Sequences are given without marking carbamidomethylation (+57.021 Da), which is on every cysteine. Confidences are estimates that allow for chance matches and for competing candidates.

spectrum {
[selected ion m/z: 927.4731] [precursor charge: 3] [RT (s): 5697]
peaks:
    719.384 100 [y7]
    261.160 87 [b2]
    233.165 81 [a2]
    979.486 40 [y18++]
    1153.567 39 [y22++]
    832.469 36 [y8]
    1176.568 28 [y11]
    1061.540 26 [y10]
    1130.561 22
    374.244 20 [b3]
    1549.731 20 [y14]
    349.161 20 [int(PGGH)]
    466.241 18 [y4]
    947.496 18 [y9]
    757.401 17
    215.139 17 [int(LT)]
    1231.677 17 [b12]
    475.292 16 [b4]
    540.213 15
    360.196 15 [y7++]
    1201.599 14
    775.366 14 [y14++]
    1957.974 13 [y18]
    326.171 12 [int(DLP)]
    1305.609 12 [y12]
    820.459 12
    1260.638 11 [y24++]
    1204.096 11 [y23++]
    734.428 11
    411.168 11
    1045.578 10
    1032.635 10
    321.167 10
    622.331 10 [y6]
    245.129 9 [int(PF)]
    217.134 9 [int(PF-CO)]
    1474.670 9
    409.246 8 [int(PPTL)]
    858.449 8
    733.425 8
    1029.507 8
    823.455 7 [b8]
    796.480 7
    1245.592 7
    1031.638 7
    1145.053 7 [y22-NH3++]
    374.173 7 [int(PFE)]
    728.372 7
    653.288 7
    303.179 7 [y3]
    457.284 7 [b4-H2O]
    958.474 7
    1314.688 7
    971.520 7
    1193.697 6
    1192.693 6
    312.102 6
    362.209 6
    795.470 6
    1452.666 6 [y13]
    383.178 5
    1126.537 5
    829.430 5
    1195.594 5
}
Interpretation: FLLTPGGHPPTLPFEN(deam)NDLPGVYAGR (near certain, 98%)
Theoretical neutral mass: 2779.3970 Da
Precursor mass error: +0.2 ppm
Intensity explained: 73%
Bonds covered: 15 of 25
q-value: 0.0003
Protein: Pyridine nucleotide-disulphide oxidoreductase (MXAN_3962, Q1D5D1)
Residues: 275-300
Organism: Myxococcus xanthus
Observed mass: 2779.397 Da
Residues whose order the peaks leave open: F1-L2, P5-H8, P9-L12, G21-V22, A24-R26

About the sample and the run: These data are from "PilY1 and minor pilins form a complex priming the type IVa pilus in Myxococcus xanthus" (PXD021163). This one is from Myxococcus xanthus DK 1622. Sample conditions: strain: DK1622 derivative. The digestion used trypsin. These spectra were measured on Q Exactive.